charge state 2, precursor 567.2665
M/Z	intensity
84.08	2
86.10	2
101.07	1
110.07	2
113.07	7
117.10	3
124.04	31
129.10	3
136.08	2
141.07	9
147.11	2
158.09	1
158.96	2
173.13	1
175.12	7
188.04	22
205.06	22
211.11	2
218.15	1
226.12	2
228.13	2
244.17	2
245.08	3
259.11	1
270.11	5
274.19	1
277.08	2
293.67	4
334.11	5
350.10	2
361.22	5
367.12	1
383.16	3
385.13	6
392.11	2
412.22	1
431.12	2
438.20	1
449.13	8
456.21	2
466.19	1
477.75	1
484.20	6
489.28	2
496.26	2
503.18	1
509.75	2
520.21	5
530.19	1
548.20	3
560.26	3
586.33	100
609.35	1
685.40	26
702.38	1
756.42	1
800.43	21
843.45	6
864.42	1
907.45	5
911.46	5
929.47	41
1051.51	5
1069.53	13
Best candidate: GM[Oxidation]EDVPQSVR
Conf.: firm, 99%
Close rivals: none
Mods: oxidation on M2 | Formula: C45H76N14O18S | Calculated mass: 1132.5183 Da | Mass error: +0.2 ppm | Matched intensity: 68% | Backbone bonds with an ion: 8 of 9 | Measured neutral mass: 1132.518 Da | Order not shown by the fragments: G1-M2
Labelled peaks: y5 at 586.33; y8 at 929.47; y6 at 685.40; b2 at 205.06; y7 at 800.43; b2-CH4SO at 141.07; b4 at 449.13; y1 at 175.12; b5-CH4SO at 484.20; b4-CH4SO at 385.13; b3-CH4SO at 270.11; y8-H2O at 911.46; y3 at 361.22; b3 at 334.11; a5 at 520.21; y5++ at 293.67; internal-ED at 245.08; b5 at 548.20; internal-M[Oxidation]ED at 392.11; y4 at 489.28; internal-PQ at 226.12; b4-H2O at 431.12; internal-M[Oxidation]E at 277.08; y2 at 274.19; b5-H2O at 530.19; internal-VPQS at 412.22; Q immonium at 101.07; y1-NH3 at 158.09

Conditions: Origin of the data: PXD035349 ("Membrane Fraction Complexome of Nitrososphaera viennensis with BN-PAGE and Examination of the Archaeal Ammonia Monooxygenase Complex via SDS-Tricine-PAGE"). The sample is from Nitrososphaera viennensis EN76. Recorded for this sample: strain: EN76; material: membrane fraction; medium: freshwater medium with ammonium chloride and pyruvate; setting: continuous bioreactor culture; extract: n-dodecyl-beta-D-maltoside solubilised membrane proteins, gel bands. The peptides result from digestion with trypsin. The instrument was Q Exactive HF. The software merged each recognised isotope cluster into one peak at charge 1.